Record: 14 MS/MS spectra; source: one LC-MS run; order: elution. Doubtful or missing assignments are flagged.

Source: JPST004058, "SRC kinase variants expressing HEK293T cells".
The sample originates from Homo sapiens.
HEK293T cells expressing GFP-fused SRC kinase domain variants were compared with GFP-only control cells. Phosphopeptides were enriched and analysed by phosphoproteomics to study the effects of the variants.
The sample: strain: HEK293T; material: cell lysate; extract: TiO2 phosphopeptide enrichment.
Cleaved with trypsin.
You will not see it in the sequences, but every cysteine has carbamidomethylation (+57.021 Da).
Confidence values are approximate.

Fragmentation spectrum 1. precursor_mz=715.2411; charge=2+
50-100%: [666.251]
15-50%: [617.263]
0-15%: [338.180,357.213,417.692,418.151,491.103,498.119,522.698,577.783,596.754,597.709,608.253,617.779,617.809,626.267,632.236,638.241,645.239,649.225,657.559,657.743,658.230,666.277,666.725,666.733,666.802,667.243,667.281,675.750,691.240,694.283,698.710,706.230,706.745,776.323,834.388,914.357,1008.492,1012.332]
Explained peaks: no assignments
Top hit: unidentified

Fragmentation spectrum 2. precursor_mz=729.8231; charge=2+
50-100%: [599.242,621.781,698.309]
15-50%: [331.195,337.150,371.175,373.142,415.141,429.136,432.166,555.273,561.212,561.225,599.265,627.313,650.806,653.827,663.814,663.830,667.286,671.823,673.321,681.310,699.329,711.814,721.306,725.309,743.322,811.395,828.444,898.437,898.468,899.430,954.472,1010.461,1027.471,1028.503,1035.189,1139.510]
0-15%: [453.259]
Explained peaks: 331.195 y3; 415.141 b4-17; 432.166 b4; 561.212 b5; 599.242 y5; 621.781 y11(2+); 698.309 y6; 721.306 precursor-17(2+); 743.322 b7-18; 811.395 y7; 898.437 y8; 1027.471 y9
Top hit: SESQESLVTS(ph)PSK, probability 90%
Formula: C56H96N15O28P
Monoisotopic mass: 1457.6287 Da

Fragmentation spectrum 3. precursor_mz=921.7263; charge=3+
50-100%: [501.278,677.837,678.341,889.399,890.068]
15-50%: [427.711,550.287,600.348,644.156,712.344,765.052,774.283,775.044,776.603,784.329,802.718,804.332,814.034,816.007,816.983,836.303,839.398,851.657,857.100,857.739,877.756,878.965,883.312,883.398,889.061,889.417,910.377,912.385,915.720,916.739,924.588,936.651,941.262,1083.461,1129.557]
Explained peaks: 501.278 y4; 600.348 y5; 677.837 y12(2+); 678.341 y12(2+) 13C; 712.344 y13-98(2+); 804.332 b15-98(2+); 889.061 precursor-98(3+); 889.399 precursor-98(3+) 13C; 915.720 precursor-18(3+); 1129.557 y10
Top hit: S(ph)GT(ph)PPRQGSITS(ph)PQANEQSVTPQR, probability 40% or SGT(ph)PPRQGS(ph)ITS(ph)PQANEQSVTPQR, probability 10% or S(ph)GT(ph)PPRQGS(ph)ITSPQANEQSVTPQR, probability 10% or S(ph)GTPPRQGS(ph)ITS(ph)PQANEQSVTPQR, probability 5%

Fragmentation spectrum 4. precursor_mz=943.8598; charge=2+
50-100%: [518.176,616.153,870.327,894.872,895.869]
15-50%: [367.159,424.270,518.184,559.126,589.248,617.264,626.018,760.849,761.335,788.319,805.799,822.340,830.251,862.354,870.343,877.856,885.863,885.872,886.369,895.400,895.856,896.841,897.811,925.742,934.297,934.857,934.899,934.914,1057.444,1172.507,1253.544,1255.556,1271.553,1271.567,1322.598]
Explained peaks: 518.176 y5-98; 559.126 y4; 589.248 b5; 616.153 y5; 805.799 b14(2+); 830.251 y7; 870.327 b15(2+); 894.872 precursor-98(2+); 934.857 precursor-18(2+); 1172.507 b10; 1253.544 b11-18; 1271.567 b11
Top hit: ESEDKPEIEDVGS(ph)DEE, probability 75%

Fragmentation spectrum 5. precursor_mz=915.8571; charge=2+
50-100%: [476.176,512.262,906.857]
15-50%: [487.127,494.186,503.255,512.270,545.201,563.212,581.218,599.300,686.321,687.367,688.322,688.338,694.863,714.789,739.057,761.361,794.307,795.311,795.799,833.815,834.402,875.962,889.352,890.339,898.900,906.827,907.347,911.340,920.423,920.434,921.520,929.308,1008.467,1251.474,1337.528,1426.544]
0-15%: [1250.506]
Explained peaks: 476.176 b4-18; 494.186 b4; 512.262 y4; 563.212 b5-18; 581.218 b5; 599.300 y5; 686.321 y6; 794.307 y13(2+); 906.857 precursor-18(2+); 907.347 precursor-17(2+); 920.434 y8; 1250.506 y10; 1337.528 y11
Top hit: ENYSSY(ph)SSFSSPHMK, probability 55% or ENYSSYS(ph)SFSSPHMK, probability 40%

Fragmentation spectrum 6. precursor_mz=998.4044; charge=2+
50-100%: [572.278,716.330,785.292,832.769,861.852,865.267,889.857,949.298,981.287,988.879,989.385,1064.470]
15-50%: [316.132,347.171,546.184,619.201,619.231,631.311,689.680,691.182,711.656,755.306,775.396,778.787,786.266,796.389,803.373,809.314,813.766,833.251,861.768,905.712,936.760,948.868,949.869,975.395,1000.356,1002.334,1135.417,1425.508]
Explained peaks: 572.278 y5; 716.330 y7; 786.266 b7-17; 989.385 precursor-18(2+); 1002.334 b9-17; 1064.470 y11
Top hit: S(ph)MGVYGQESGGFSGPGENR, probability 40% or SMGVY(ph)GQESGGFSGPGENR, probability 15%

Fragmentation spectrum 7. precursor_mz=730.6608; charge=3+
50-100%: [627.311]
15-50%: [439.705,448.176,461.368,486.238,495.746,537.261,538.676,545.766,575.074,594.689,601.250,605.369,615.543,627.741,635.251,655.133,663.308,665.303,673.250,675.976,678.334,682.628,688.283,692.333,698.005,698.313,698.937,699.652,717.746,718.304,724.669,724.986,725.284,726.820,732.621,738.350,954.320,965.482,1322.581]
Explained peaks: no assignments
Top hit: none found

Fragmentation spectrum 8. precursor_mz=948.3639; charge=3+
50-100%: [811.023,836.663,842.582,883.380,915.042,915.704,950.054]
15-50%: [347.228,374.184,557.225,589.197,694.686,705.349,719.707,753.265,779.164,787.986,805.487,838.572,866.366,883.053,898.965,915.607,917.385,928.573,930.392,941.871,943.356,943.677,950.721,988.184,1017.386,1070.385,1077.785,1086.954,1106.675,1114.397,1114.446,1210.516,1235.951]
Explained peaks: 347.228 y3; 705.349 y6; 915.704 precursor-98(3+); 1017.386 b8-98; 1114.446 b9-98; 1210.516 y10
Top hit: RKLSS(ph)S(ph)S(ph)EPYEEDEFNDDQSIK, probability 10% or RKLS(ph)SS(ph)S(ph)EPYEEDEFNDDQSIK, probability 10% or RKLS(ph)S(ph)SS(ph)EPYEEDEFNDDQSIK, probability 10% or RKLS(ph)S(ph)S(ph)SEPYEEDEFNDDQSIK, probability 5%

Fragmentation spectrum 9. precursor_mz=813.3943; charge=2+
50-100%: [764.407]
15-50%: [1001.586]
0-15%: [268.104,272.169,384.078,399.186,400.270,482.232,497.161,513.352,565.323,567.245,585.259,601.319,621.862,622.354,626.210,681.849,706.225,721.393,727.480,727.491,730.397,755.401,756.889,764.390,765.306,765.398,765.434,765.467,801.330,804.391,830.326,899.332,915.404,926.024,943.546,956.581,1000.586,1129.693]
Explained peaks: 272.169 y2; 384.078 b3; 399.186 b4-98; 400.270 y3; 497.161 b4; 513.352 y4; 565.323 y10(2+); 585.259 b6-98; 621.862 y11(2+); 626.210 b5; 721.393 y13-17(2+); 727.480 y6; 764.407 precursor-98(2+); 801.330 b8-98; 804.391 precursor-18(2+); 943.546 y8; 1000.586 y9
Top hit: S(ph)SELEGDTITLKPR, probability 55% or SS(ph)ELEGDTITLKPR, probability 45%

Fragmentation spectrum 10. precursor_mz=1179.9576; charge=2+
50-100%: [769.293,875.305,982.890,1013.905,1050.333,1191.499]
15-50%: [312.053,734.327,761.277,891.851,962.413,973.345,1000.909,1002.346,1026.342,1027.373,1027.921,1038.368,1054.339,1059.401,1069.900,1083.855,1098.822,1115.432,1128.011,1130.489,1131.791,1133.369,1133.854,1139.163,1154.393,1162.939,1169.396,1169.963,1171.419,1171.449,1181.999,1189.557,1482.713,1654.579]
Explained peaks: 734.327 y7; 875.305 b9; 891.851 y17-18(2+); 962.413 y9; 1038.368 b10; 1115.432 y21(2+); 1169.396 b11; 1171.449 precursor-17(2+)
Top hit: EDQEGSGGDYMPMNNWGSGN(deam)GR, probability 35%

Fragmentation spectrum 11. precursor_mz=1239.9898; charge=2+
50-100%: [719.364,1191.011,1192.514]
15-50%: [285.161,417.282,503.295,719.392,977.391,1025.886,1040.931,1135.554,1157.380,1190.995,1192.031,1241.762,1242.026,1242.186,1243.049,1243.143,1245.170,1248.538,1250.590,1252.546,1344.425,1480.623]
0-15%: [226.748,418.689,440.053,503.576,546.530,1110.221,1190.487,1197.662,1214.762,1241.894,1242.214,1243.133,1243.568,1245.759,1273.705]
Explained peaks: 503.295 y4; 719.364 y6; 1135.554 y10; 1191.011 precursor-98(2+); 1250.590 y11; 1344.425 b12; 1480.623 y13
Top hit: PS(ph)VFGNDSDDDDETSVSESLQR, probability 35% or PSVFGNDS(ph)DDDDETSVSESLQR, probability 25%

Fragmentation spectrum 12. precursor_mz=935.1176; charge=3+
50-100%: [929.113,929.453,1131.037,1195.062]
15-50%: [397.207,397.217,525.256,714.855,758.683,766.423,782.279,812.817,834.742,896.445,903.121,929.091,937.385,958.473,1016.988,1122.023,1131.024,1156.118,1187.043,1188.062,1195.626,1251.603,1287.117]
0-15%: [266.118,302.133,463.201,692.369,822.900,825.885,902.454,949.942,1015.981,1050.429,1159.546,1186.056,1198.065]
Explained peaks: 302.133 b3; 397.207 b4-18; 525.256 b5-18; 714.855 y12(2+); 822.900 y14(2+); 834.742 y22(3+); 902.454 precursor-98(3+); 929.113 precursor-18(3+); 929.453 precursor-17(3+); 958.473 y17(2+); 1015.981 y18(2+); 1122.023 y20-18(2+); 1131.037 y20(2+); 1159.546 b11; 1186.056 y21-18(2+); 1195.062 y21(2+); 1251.603 y22(2+); 1287.117 y23(2+)
Top hit: ETAIQTEDSAISES(ph)PEEPLPNLKPK, probability 85%
Formula: C117H192N29O48P
Monoisotopic mass: 2802.3212 Da

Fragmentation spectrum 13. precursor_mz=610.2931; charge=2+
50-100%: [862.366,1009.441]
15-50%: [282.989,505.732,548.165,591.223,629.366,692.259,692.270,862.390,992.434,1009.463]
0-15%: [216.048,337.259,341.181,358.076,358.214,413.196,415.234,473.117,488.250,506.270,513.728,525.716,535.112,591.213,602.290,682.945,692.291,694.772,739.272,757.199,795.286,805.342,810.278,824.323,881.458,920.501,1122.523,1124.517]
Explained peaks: 358.214 b3; 415.234 b4; 591.213 y4; 629.366 b6; 692.270 y5; 805.342 y6; 862.366 y7; 1009.441 y8; 1122.523 y9
Top hit: PIFGLTSNY(ph)K, probability 99%
Formula: C54H83N12O18P
Monoisotopic mass: 1218.5686 Da

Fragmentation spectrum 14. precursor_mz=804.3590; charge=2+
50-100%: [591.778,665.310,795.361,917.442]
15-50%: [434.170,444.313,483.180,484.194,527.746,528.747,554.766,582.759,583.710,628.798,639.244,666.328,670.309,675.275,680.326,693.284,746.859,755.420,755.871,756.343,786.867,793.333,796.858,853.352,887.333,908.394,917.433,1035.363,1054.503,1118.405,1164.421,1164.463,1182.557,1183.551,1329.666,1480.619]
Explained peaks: 444.313 y4; 483.180 b4; 527.746 y8(2+); 554.766 y9-17(2+); 591.778 y10(2+); 639.244 b10(2+); 665.310 y11(2+); 746.859 y12(2+); 795.361 precursor-18(2+); 917.442 y7; 1035.363 b8; 1054.503 y8; 1164.421 b9; 1182.557 y10; 1183.551 y10 13C
Top hit: DYFGAHTY(ph)ELLAK, probability 95%
Formula: C72H103N16O24P
Monoisotopic mass: 1606.7069 Da